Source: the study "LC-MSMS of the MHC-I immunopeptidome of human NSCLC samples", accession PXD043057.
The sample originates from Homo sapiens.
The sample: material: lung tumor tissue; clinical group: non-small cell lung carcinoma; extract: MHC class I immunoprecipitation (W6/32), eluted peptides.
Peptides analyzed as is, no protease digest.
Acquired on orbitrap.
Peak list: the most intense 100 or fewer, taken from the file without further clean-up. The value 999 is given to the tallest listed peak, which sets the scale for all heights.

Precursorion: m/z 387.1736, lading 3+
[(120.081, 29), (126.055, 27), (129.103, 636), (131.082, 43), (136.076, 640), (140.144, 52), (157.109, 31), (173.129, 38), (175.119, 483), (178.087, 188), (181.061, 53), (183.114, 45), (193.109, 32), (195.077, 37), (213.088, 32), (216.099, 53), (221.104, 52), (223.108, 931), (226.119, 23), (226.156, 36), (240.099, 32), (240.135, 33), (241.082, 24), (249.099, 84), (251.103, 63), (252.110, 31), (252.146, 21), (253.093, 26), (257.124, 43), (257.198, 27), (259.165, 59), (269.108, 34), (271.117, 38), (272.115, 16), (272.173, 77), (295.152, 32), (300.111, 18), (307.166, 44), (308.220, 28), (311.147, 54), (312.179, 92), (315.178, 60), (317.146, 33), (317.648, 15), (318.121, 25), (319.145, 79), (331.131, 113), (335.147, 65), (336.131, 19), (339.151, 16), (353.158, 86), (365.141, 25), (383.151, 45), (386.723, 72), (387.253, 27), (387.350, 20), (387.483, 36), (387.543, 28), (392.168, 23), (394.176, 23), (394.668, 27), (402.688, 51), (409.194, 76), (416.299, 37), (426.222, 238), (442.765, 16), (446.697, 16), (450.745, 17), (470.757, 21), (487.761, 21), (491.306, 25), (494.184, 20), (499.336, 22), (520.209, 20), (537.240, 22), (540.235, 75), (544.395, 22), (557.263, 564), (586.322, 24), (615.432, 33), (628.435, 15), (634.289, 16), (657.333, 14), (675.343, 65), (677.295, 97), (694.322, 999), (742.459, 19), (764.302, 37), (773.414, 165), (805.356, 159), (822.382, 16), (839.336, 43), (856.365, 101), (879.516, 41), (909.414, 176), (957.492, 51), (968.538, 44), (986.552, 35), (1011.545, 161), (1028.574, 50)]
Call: SYSQHMNHR
How sure: high
Other candidates: n/a
Formula: C47H70N18O15S | Mass error: +0.1 ppm | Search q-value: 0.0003 | Precursor neutral mass: 1158.499 Da
Explained peaks: 136.076 [imm(Y)]; 157.109 [y1-H2O]; 175.119 [y1]; 216.099 [int(SQ)]; 223.108 [a2]; 251.103 [b2]; 252.110 [int(NH)]; 269.108 [int(HM)]; 295.152 [y2-NH3]; 312.179 [y2]; 335.147 [int(SQH-H2O)]; 339.151 [y5-NH3²⁺]; 353.158 [int(SQH)]; 383.151 [int(HMN)]; 409.194 [y3-NH3]; 426.222 [y3]; 446.697 [y7-NH3²⁺]; 520.209 [int(HMNH)]; 540.235 [y4-NH3]; 557.263 [y4]; 677.295 [y5-NH3]; 694.322 [y5]; 805.356 [y6-NH3]; 822.382 [y6]; 909.414 [y7]